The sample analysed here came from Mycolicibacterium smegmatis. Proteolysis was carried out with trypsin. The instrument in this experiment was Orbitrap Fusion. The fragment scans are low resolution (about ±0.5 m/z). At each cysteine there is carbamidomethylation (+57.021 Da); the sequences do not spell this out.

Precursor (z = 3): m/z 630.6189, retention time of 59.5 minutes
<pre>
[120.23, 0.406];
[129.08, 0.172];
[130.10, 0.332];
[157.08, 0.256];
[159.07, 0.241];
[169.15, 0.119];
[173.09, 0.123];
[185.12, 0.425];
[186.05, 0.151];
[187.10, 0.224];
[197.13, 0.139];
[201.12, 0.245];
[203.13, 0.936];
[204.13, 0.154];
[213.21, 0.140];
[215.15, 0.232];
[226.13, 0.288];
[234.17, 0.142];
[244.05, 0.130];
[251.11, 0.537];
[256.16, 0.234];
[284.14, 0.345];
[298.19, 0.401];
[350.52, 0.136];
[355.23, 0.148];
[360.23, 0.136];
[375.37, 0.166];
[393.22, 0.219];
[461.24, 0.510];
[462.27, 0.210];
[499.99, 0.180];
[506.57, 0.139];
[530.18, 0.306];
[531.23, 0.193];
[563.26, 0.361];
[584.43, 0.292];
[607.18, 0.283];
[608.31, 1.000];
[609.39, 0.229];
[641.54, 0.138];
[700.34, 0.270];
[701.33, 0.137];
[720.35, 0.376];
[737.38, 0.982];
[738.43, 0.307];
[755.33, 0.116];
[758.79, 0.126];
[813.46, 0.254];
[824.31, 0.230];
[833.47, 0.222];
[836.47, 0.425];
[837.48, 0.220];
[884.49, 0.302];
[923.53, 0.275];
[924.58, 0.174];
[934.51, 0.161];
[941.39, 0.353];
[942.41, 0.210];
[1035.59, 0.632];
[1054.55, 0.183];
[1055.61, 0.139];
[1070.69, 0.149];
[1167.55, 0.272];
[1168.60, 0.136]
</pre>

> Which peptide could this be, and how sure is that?
FMNESNPWALHGMAER (confidence 0.99)

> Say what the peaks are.
375.37 y(3)
563.26 y(5)
700.34 y(6)
813.46 y(7)
884.49 y(8)
1070.69 y(9)
1167.55 y(10)
584.43 y(10)^2
641.54 y(11)^2
393.22 b(3)
758.79 b(13)^2
157.08 y(1)-H2O
530.18 b(9)-H2O^2
251.11 a(2)
120.23 imm(F)
159.07 imm(W)
701.33 y(6) M+1
1168.60 y(10) M+1

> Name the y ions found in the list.
y3, y5, y6, y7, y8, y9, y10 and y11.

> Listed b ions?
b3 and b13.